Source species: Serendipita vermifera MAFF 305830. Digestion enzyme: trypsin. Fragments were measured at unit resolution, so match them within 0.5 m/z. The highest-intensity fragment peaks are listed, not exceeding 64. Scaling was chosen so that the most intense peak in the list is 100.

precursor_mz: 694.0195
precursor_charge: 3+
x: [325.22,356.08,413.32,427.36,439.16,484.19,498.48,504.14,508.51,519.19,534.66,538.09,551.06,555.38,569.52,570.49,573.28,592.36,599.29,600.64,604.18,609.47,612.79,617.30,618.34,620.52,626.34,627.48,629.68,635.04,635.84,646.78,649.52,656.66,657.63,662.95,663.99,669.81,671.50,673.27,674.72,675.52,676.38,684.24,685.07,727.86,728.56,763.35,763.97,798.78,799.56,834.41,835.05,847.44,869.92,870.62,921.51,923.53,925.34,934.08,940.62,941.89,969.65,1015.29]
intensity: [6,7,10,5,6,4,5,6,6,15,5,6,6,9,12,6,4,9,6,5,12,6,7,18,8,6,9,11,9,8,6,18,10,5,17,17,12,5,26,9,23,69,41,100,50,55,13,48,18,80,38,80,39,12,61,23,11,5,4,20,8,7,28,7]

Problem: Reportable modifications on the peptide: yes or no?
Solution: Modifications to report: none.

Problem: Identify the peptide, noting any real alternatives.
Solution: {"AAAQAAAAAGEEGAAAPAEEKPK": "almost certain"}

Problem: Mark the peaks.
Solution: y17++ 798.78, y18++ 834.41, y19++ 869.92, y15++ 727.86, y16++ 763.35, y21++ 969.65, y20++ 934.08, y21+++ 646.78, b5+ 413.32, b8+ 626.34, b7+ 555.38, y9+ 940.62, b4-NH3+ 325.22, y12++ 599.29, y9-NH3+ 923.53

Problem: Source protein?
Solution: 40S ribosomal protein S8 (M408DRAFT_333202, A0A0C3ARH6), residues 129 to 151.